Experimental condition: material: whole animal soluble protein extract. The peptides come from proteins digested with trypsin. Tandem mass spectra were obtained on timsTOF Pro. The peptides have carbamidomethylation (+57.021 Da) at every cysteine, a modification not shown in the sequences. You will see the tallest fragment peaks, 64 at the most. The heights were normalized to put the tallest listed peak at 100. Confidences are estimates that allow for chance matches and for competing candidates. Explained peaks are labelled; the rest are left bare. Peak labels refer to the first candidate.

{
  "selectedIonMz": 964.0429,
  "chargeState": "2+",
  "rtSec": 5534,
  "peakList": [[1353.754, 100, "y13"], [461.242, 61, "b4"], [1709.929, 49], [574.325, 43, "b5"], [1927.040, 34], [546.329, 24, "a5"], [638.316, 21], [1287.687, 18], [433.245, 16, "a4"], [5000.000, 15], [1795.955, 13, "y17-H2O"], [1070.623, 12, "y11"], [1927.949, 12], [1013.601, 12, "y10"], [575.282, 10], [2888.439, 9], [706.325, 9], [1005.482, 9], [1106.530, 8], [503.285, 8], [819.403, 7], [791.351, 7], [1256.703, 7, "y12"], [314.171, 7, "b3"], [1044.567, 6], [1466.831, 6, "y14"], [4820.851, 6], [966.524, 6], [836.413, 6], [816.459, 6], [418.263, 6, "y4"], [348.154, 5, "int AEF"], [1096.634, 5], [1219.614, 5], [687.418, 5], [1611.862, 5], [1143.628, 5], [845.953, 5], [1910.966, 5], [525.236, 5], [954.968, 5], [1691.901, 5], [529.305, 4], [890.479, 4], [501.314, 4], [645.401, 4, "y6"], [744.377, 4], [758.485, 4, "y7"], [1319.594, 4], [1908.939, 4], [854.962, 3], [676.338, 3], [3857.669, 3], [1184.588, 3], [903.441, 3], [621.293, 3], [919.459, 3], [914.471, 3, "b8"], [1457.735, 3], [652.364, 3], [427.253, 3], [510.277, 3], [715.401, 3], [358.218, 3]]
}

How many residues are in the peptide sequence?
Residue count: 18.

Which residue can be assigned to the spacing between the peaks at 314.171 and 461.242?
The residue mass of phenylalanine (F) is 147.068, which matches the gap of 147.071.

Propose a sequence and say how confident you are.
#1 LAEFIPWGPASIQVALSK | 0.90
#2 LAEFIPWGPASIVQALSK | 0.10
Two adjacent residues could be the other way round.

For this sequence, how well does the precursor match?
Theory gives m/z 964.0380; the error is then +5.1 ppm.

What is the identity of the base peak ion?
m/z: 1353.754 | Ion: y13 | Description: the last 13 residues (PWGPASIQVALSK), charge 1+

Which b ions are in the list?
b3, b4, b5 and b8.